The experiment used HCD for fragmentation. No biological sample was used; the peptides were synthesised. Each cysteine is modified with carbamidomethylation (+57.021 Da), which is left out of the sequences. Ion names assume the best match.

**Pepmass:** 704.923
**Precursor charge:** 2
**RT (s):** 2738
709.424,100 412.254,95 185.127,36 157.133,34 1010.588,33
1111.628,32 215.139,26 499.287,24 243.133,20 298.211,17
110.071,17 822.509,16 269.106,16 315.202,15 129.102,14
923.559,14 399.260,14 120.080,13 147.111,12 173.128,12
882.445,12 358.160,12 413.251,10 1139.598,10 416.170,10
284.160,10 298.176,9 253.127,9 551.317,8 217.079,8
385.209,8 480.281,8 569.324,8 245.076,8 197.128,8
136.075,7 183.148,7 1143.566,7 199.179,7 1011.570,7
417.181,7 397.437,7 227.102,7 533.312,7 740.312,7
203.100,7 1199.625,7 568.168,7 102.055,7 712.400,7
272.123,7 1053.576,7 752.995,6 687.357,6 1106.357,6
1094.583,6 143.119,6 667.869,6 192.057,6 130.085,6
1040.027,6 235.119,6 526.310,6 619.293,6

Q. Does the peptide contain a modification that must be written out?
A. No, none.

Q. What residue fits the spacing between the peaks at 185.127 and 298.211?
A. Between the peaks lies a gap of 113.084, matching leucine or isoleucine (L/I), for which the residue mass is 113.084.

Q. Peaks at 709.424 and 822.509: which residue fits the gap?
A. A difference of 113.085 is observed; it matches leucine or isoleucine (L/I), residue mass 113.084.

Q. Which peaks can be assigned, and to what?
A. 147.11 -> y1 +K; 315.20 -> y3 +PA; 412.25 -> y4 +P; 499.29 -> y5 +S; 709.42 -> y7 +PL; 822.51 -> y8 +I; 923.56 -> y9 +T; 1010.59 -> y10 +S; 1111.63 -> y11 +T; 185.13 -> b2 +AL; 298.21 -> b3 +L; 399.26 -> b4 +T; 129.10 -> y1-H2O; 130.09 -> y1-NH3; 298.18 -> y3-NH3; 569.32 -> b6-H2O; 157.13 -> a2; 197.13 -> int LT-H2O; 215.14 -> int LT

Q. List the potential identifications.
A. ALLTSTIPLSPPAK (0.99)

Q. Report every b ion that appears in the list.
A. b2, b3 and b4.

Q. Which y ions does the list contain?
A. y1, y3, y4, y5, y7, y8, y9, y10 and y11.